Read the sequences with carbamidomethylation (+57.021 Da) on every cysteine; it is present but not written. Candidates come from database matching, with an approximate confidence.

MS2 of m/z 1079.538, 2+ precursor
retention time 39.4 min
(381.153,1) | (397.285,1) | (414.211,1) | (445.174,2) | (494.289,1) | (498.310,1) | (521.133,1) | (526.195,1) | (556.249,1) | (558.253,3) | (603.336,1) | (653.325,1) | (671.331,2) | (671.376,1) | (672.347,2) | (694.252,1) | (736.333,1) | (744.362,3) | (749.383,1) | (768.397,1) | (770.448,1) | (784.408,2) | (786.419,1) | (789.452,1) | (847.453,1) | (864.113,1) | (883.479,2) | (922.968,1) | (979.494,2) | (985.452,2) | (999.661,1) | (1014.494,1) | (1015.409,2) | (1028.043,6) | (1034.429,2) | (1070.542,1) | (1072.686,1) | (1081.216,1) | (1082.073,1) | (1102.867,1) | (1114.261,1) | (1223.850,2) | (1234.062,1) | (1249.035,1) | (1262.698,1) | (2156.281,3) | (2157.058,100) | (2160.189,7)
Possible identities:
* SNNEIILVLQHFDNCVDK - 90%
Modifications: only the fixed ones | Formula: C93H148N26O31S | Calculated monoisotopic mass: 2157.0525 Da | Explained intensity: 10% | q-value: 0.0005 | From protein: Spermatogenesis-associated serine-rich protein 2 (Spats2, Q8K1N4) | Residues: 47-64 | Protein's organism: Mus musculus | Order not shown by the fragments: S1-E4, L9-Q10, H11-K18
Fragment matches:
445.174,b4+
558.253,b5+
653.325,b6-H2O+
671.331,b6+
744.362,y12++
784.408,b7+
883.479,b8+
1034.429,y8+
1070.542,precursor-H2O++

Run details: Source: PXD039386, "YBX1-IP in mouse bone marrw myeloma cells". The sample under study is from Mus musculus. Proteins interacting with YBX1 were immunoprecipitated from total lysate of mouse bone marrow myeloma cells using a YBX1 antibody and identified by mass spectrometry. Conditions of this sample: material: bone marrow myeloma cells; treatment: immunoprecipitation with anti-YBX1 antibody; extract: YBX1 immunoprecipitate, in-gel trypsin digest. Proteolysis: trypsin. MS instrument: Q Exactive HF | fragmentation: CID.